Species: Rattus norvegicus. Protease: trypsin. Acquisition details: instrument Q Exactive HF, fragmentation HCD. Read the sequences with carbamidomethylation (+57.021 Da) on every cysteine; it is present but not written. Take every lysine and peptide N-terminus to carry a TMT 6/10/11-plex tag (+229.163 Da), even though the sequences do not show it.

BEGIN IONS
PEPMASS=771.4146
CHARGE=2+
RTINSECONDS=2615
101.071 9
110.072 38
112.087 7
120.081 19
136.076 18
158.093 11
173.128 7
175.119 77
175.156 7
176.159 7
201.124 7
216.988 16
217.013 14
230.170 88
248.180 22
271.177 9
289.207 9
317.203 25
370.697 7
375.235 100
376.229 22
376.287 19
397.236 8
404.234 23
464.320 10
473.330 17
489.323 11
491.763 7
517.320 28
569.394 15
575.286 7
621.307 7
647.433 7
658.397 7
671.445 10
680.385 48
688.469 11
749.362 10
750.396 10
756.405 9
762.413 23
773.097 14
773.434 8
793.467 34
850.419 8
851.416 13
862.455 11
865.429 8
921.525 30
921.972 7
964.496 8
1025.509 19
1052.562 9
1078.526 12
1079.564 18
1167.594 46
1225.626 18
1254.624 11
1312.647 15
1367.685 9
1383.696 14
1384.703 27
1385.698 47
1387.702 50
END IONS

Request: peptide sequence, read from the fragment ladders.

From precursor m/z 771.4146 and charge 2+, the neutral mass comes to 1540.815 Da.

y fragments, read from the C-terminus, starting with one water and one proton (19.018):
y1 175.119: +156.101 = R
y3 375.235: +200.116 = possibly L/I + S, or T + V (order not shown)
y5 621.307: +246.072 = possibly D + M (order not shown)
y6 749.362: +128.055 = Q
y8 1025.509: +276.147 = possibly L/I + Y (order not shown)
y10 1225.626: +200.117 = possibly L/I + S, or T + V (order not shown)
Final y -> MH+: 316.20 = S with the terminal +229.16

b series, N-terminal end first, starting from the mass of a proton (1.007):
b1 317.203: +316.196 = S with the terminal +229.16
b2 404.234: +87.031 = S
b3 517.320: +113.086 = L/I
b4 680.385: +163.065 = Y
b5 793.467: +113.082 = L/I
b6 921.525: +128.058 = Q
b7 1052.562: +131.037 = M
b8 1167.594: +115.032 = D
b9 1254.624: +87.030 = S
Gap from the last b ion to MH+ - H2O: 269.19 = possibly L/I + R (order not shown)

The complement of y 175.119 lies 113.09 from b 1254.624: L/I

Calculated mass 1540.812 Da; matched peptide SSLYLQMDSLR. Telling L from I takes more than these masses.

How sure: confident, 99%
Peak identities:
- y3, 375.235
- intact tag, 230.170
- y1, 175.119
- b4, 680.385
- b8, 1167.594
- b5, 793.467
- b6, 921.525
- b3, 517.320
- b1, 317.203
- p-H2O²⁺, 762.413
- b2, 404.234
- y8, 1025.509
- Imm-Y, 136.076
- y10, 1225.626
- a3, 489.323
- b9, 1254.624
- y1-NH3, 158.093
- y6, 749.362
- y2-NH3, 271.177
- a1, 289.207
- Imm-Q, 101.071
- b7, 1052.562
- int(SL-CO), 173.128
- int(SL), 201.124
- y5, 621.307
- Imm-R-NH3, 112.087